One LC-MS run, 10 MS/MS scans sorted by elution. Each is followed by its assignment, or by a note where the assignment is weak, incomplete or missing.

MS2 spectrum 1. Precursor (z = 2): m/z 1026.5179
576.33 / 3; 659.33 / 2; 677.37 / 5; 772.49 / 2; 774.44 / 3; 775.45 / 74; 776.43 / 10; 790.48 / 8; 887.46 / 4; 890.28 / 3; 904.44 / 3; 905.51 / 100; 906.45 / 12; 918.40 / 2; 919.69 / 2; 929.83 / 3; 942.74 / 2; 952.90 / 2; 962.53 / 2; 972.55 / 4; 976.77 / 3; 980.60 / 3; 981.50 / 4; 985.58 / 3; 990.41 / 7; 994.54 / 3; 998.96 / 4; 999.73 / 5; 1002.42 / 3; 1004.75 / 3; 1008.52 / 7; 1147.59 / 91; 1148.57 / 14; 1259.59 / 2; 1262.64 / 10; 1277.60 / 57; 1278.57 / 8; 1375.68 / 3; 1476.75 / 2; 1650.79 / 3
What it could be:
1) (+229.16)-TASSTLDPC(+57.02)DPSSQK(+229.16) (firm, 99%)
PTMs: a TMT 6/10/11-plex tag on the N-terminus, carbamidomethylation on C9 and a TMT 6/10/11-plex tag on K15 | Elemental formula: C79[13C]8H144N20[15N]2O32S | Intensity explained: 86% | Bonds covered: 7 of 14
Peak identities:
576.33,b4
659.33,b5-H2O
677.37,b5
772.49,b6-H2O
775.45,y5
776.43,y5 M+1
790.48,b6
887.46,b7-H2O
905.51,b7
906.45,b7 M+1
1002.42,b8
1147.59,y8
1148.57,y8 M+1
1259.59,b10-H2O
1262.64,y9
1277.60,b10
1278.57,b10 M+1
1375.68,y10
1476.75,y11
1650.79,y13

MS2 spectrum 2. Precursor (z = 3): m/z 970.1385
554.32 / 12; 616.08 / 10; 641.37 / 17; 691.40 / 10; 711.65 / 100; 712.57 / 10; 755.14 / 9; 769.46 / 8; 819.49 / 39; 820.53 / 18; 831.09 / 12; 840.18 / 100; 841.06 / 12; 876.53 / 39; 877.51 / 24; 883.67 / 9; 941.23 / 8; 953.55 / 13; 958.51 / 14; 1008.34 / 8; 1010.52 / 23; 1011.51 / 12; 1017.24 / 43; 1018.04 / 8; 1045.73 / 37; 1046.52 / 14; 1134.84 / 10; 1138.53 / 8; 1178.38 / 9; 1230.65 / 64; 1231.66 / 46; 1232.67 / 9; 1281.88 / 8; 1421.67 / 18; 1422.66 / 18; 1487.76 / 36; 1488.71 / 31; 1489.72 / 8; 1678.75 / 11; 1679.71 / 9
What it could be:
1) (+229.16)-GFSGLQGPP(+15.99)GSP(+15.99)GSPGEQGPSGASGPAGPR (speculative, 35%)
Peak identities:
554.32,y6
616.08,b11²⁺
641.37,y7
691.40,b5
711.65,y16²⁺
755.14,y17²⁺
769.46,y9
819.49,b6
820.53,b6 M+1
831.09,y19-H2O²⁺
840.18,y19²⁺
876.53,b7
877.51,b7 M+1
883.67,y20²⁺
941.23,b18-H2O²⁺
953.55,y11
1010.52,y12
1011.51,y12 M+1
1017.24,y23²⁺
1045.73,y24²⁺
1134.84,b23²⁺
1138.53,y13
1178.38,b24²⁺
1230.65,b11
1231.66,b11 M+1
1281.88,b27-H2O²⁺
1421.67,y16
1422.66,y16 M+1
1487.76,b14
1488.71,b14 M+1
1678.75,y19
1679.71,y19 M+1

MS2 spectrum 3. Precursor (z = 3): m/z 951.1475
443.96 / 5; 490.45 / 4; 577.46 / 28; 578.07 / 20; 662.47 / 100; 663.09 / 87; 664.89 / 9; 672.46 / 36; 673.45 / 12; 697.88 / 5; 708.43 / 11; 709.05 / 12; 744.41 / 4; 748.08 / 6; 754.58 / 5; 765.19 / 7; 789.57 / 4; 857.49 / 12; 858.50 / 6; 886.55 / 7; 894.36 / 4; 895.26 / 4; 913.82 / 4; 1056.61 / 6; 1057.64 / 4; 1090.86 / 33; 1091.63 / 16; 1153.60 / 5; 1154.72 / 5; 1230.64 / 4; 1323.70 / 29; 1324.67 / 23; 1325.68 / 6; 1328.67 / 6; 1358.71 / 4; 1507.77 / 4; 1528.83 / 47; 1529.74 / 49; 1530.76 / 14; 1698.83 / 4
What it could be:
1) (+229.16)-GEQGAP(+15.99)GPSGFQGLP(+15.99)GPP(+15.99)GPP(+15.99)GEGGK(+229.16) (speculative, 35%)
Peak identities:
443.96,y7²⁺
490.45,y3
577.46,y10²⁺
662.47,y12²⁺
672.46,b5
673.45,b5 M+1
708.43,b13²⁺
765.19,b14²⁺
789.57,y6
886.55,y7
913.82,y17²⁺
1056.61,y9
1057.64,y9 M+1
1090.86,y21²⁺
1153.60,y10
1154.72,y23²⁺
1230.64,b11
1323.70,y12
1324.67,y12 M+1
1358.71,b12
1528.83,b14
1529.74,b14 M+1
1698.83,b16

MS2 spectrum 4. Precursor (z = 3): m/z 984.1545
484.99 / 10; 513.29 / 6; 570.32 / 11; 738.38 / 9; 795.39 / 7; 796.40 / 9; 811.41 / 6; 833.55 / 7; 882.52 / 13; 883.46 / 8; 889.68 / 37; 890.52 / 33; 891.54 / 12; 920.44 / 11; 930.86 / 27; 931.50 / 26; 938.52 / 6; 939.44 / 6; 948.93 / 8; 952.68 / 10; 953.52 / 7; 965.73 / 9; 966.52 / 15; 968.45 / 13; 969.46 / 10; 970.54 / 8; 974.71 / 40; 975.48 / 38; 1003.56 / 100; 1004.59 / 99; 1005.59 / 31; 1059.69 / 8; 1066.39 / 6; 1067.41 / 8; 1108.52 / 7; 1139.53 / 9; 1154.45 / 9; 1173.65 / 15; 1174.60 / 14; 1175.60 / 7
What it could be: unknown

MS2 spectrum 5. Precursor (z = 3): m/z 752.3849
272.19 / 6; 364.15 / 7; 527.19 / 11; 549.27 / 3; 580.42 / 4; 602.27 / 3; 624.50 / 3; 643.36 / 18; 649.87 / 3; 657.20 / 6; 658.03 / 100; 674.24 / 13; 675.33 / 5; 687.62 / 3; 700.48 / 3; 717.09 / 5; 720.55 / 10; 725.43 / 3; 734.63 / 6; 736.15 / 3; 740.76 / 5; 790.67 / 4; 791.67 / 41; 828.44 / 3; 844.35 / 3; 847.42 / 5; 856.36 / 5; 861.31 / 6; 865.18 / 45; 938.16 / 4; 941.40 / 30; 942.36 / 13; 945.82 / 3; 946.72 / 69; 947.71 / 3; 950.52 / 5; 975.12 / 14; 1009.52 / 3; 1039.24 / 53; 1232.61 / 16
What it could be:
1) (+229.16)-LNQATVTSNRPGLFYGQC(+57.02) (firm, 99%)
PTMs: a TMT 6/10/11-plex tag on the N-terminus and carbamidomethylation on C18 | Elemental formula: C95[13C]4H156N27[15N]O30S | Intensity explained: 77% | Bonds covered: 10 of 17
Peak identities:
364.15,y3
527.19,y4
549.27,y9²⁺
649.87,y11²⁺
657.20,y5-NH3
658.03,b10²⁺
674.24,y5
675.33,y5 M+1
700.48,y12²⁺
791.67,b13²⁺
844.35,y7
865.18,b14²⁺
941.40,y8
942.36,y8 M+1
946.72,b15²⁺
975.12,b16²⁺
1039.24,b17²⁺

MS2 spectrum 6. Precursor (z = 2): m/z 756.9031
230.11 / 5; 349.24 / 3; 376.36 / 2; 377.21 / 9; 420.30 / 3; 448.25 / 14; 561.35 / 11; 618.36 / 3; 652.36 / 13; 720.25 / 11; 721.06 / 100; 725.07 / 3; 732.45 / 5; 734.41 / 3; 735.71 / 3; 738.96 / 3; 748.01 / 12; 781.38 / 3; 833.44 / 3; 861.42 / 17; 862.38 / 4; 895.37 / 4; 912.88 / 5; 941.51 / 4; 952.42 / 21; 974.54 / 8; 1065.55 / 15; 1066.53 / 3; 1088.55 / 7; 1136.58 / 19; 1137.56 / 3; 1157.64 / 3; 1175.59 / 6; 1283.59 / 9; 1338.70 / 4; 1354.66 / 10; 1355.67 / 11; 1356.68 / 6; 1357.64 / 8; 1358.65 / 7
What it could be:
1) (+229.16)-FALGNELNSYR (firm, 99%)
PTMs: a TMT 6/10/11-plex tag on the N-terminus | Elemental formula: C65[13C]4H106N17[15N]O20 | Intensity explained: 50% | Bonds covered: 10 of 10
Peak identities:
349.24,a1
377.21,b1
420.30,a2
448.25,b2
561.35,b3
618.36,b4
652.36,y5
732.45,b5
748.01,precursor-H2O²⁺
781.38,y6
833.44,a6
861.42,b6
862.38,b6 M+1
895.37,y7
952.42,y8
974.54,b7
1065.55,y9
1066.53,y9 M+1
1088.55,b8
1136.58,y10
1137.56,y10 M+1
1157.64,b9-H2O
1175.59,b9
1338.70,b10

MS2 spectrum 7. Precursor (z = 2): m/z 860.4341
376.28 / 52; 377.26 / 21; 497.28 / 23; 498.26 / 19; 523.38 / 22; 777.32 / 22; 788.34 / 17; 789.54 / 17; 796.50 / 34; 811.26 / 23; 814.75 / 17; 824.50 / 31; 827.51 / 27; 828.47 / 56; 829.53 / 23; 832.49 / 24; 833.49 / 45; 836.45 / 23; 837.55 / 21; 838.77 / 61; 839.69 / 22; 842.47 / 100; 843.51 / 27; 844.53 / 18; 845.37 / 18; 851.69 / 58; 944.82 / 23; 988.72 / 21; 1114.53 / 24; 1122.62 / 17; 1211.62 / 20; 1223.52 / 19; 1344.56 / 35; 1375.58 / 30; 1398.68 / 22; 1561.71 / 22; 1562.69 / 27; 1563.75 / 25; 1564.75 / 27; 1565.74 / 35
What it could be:
1) (+229.16)-DC(+57.02)TGNFC(+57.02)LFK(+229.16) (firm, 99%)
PTMs: a TMT 6/10/11-plex tag on the N-terminus, carbamidomethylation on C2, carbamidomethylation on C7 and a TMT 6/10/11-plex tag on K10 | Elemental formula: C70[13C]8H120N16[15N]2O21S2 | Intensity explained: 24% | Bonds covered: 6 of 9
Peak identities:
376.28,y1
523.38,y2
777.32,b5
796.50,y4
851.69,precursor-H2O²⁺
1114.53,y7
1344.56,b9
1375.58,y9

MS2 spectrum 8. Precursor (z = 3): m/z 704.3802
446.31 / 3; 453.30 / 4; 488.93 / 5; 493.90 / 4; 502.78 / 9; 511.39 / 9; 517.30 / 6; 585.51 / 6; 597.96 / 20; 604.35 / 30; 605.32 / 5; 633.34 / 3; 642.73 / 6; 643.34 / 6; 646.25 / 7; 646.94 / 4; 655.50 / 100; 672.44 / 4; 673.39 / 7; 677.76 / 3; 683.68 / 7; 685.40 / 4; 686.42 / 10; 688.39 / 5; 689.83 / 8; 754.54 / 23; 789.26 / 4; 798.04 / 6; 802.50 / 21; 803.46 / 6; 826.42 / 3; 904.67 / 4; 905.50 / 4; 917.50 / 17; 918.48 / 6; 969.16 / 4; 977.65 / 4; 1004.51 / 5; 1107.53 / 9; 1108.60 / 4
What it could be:
1) (+229.16)-RDTTTTVW(+3.99)DVVSATVAR (good, 90%)
PTMs: a TMT 6/10/11-plex tag on the N-terminus and oxidation to kynurenine on W8 | Elemental formula: C87[13C]4H152N25[15N]O31 | Intensity explained: 73% | Bonds covered: 8 of 16
Peak identities:
446.31,y4
453.30,b6²⁺
502.78,b7²⁺
517.30,y5
597.96,b8²⁺
604.35,y6
605.32,y6 M+1
655.50,b9²⁺
686.42,y7-NH3 or b4-NH3
754.54,b11²⁺
798.04,b12²⁺
802.50,y8
803.46,y8 M+1
917.50,y9
918.48,y9 M+1
969.16,b16²⁺
1004.51,b7
1107.53,y10
1108.60,y10 M+1

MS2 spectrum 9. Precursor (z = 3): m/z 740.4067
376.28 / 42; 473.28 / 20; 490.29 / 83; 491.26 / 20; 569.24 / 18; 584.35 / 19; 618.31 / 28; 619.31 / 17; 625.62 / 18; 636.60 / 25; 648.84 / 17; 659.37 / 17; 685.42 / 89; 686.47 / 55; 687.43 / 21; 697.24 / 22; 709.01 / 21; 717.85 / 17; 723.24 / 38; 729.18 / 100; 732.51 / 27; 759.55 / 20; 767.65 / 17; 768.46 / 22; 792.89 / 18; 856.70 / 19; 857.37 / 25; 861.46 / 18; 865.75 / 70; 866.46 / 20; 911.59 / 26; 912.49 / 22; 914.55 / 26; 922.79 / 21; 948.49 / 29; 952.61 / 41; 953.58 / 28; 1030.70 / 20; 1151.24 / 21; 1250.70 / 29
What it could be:
1) (+229.16)-IIQTPGLW(+3.99)ESENQNK(+229.16) (good, 85%)
PTMs: a TMT 6/10/11-plex tag on the N-terminus, oxidation to kynurenine on W8 and a TMT 6/10/11-plex tag on K15 | Elemental formula: C92[13C]8H161N23[15N]2O31 | Intensity explained: 47% | Bonds covered: 9 of 14
Peak identities:
376.28,y1
473.28,y2-NH3
490.29,y2
491.26,y2 M+1
584.35,b3
618.31,y3
636.60,b9²⁺
685.42,b4
732.51,y4
861.46,y5
865.75,b13²⁺
922.79,b14²⁺
948.49,y6
952.61,b7
953.58,b7 M+1

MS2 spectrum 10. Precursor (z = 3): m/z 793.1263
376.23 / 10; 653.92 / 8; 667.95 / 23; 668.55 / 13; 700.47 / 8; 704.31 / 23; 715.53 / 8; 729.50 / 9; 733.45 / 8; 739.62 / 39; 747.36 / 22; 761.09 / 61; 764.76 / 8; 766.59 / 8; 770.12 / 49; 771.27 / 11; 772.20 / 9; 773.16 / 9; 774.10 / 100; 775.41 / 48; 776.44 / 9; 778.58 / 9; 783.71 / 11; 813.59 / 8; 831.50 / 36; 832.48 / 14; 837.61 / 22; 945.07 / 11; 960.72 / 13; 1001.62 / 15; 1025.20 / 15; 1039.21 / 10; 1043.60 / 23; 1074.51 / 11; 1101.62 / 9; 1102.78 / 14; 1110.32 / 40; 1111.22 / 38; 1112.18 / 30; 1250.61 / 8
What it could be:
1) (+229.16)-VEMDVSSK(+229.16)PDLSAALK(+229.16) (firm, 99%)
PTMs: a TMT 6/10/11-plex tag on the N-terminus, a TMT 6/10/11-plex tag on K8 and a TMT 6/10/11-plex tag on K16 | Elemental formula: C96[13C]12H184N21[15N]3O32S | Intensity explained: 45% | Bonds covered: 7 of 15
Peak identities:
376.23,y1
667.95,b8²⁺
700.47,y5-H2O
704.31,b4
774.10,b10²⁺
775.41,a5
813.59,y6-H2O
831.50,y6
832.48,y6 M+1
837.61,y12²⁺
945.07,b14²⁺
960.72,y14²⁺
1001.62,b15²⁺
1025.20,y15²⁺
1043.60,y8

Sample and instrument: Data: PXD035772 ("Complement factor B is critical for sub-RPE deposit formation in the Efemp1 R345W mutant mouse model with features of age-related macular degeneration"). In terms of species, the sample is from Mus musculus. Proteins were digested with trypsin. Fragmentation was carried out by CID, with Orbitrap Fusion Lumos as the instrument. Low-resolution MS/MS; allow 0.5 m/z on fragment masses.